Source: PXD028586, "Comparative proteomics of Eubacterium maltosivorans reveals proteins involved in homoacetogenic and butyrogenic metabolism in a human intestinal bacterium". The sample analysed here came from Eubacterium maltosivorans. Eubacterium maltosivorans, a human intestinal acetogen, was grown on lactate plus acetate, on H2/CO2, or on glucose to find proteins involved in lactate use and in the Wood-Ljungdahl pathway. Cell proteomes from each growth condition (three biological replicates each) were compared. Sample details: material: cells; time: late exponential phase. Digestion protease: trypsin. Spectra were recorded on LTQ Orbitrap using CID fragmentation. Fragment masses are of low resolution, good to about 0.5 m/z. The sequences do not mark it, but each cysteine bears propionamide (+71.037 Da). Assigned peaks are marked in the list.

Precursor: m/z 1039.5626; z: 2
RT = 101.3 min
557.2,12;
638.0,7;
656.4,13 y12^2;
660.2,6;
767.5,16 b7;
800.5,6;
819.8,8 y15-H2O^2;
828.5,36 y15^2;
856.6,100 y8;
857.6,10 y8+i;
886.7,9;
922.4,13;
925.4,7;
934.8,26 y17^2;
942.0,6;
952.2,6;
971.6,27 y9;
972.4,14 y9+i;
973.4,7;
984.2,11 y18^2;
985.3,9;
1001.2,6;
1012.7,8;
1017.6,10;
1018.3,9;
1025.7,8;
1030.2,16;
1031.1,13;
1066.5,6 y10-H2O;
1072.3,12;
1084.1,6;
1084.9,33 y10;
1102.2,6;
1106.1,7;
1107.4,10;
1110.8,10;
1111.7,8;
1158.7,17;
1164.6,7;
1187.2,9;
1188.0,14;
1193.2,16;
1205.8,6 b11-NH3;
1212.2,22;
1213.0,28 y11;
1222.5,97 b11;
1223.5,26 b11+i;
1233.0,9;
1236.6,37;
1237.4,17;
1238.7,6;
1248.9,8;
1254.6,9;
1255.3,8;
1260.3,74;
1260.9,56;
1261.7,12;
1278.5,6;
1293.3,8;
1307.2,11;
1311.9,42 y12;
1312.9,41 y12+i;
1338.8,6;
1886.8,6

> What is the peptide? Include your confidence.
(-17.03)-QVPDTNEVKLDPVTGTLIR, 99%

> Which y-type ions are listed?
y8, y9, y10, y11, y12, y15, y17 and y18.

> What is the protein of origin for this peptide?
Electron transfer flavoprotein small subunit (CPZ25_015215, A0A4P9CAI9), residues 9 to 27.

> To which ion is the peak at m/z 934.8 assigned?
The identity of the m/z 934.8 peak is y17^2: the last 17 residues (PDTNEVKLDPVTGTLIR), charge 2+.